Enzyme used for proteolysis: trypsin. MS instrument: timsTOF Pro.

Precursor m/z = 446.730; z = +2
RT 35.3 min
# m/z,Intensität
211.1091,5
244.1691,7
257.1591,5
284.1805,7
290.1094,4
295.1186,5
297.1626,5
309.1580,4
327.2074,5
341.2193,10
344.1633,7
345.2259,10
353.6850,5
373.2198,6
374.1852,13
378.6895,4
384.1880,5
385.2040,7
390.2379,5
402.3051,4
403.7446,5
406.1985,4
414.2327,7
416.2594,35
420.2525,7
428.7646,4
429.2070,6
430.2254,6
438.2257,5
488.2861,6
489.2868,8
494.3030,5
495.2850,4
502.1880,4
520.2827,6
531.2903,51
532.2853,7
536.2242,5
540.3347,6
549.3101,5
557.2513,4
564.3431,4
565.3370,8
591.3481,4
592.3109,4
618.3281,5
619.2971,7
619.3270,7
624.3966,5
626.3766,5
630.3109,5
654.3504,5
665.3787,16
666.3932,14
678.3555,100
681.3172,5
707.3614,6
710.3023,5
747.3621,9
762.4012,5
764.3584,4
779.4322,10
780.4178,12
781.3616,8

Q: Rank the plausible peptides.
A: DVFDAAVR
Estimated confidence: 99%

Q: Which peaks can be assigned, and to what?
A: 257.1591 y2-NH3, 344.1633 b3-H2O, 345.2259 y3, 416.2594 y4, 531.2903 y5, 678.3555 y6

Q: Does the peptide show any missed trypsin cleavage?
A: Missed sites: 0.

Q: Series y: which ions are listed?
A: y3, y4, y5 and y6.

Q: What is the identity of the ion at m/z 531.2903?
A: m/z 531.2903 is identified as y5, representing the last 5 residues (DAAVR), charge 1+.

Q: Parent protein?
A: ROK family protein (FSA04_03195, A0A5C6LDK4), residues 225 to 232; the same sequence is also encoded elsewhere (other genes: 1).